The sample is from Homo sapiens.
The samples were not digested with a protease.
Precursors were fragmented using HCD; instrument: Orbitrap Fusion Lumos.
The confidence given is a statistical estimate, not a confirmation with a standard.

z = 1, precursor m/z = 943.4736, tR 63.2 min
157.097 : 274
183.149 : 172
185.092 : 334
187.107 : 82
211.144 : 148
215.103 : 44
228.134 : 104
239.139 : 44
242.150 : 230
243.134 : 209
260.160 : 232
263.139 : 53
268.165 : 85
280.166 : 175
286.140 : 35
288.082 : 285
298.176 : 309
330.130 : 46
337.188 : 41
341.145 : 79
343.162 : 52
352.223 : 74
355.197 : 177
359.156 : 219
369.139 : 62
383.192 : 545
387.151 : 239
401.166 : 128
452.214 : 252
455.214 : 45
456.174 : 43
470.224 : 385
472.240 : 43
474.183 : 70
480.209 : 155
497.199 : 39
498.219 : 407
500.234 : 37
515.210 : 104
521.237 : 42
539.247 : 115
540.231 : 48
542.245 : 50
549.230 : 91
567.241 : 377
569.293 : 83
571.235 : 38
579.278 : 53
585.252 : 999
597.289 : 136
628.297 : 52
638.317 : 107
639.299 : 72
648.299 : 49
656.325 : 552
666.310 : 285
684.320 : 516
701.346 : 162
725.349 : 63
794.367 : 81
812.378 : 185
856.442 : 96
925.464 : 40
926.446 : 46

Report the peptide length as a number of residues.
Residue count: 9.

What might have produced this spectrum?
SPIGDDVQL
Estimated confidence: 99%

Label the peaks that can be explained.
y2 (260.160); y8 (856.442); b2 (185.092); b3 (298.176); b4 (355.197); b5 (470.224); b6 (585.252); b7 (684.320); b8 (812.378); y2-H2O (242.150); y6-H2O (628.297); b4-H2O (337.188); b5-H2O (452.214); b6-H2O (567.241); b7-H2O (666.310); b8-H2O (794.367); a2 (157.097); a7 (656.325); p-H2O (925.464); p-NH3 (926.446); PI-CO internal (183.149); DV-CO internal (187.107); PI internal (211.144); DV internal (215.103); VQ internal (228.134); PIG internal (268.165); IGD internal (286.140); GDD internal (288.082); DDV internal (330.130); DVQ internal (343.162); PIGD internal (383.192); GDDV internal (387.151); IGDD internal (401.166); PIGDD internal (498.219); PIGDDV internal (597.289)

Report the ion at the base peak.
The annotation at m/z 585.252 is b6, which stands for the first 6 residues (SPIGDD), charge 1+.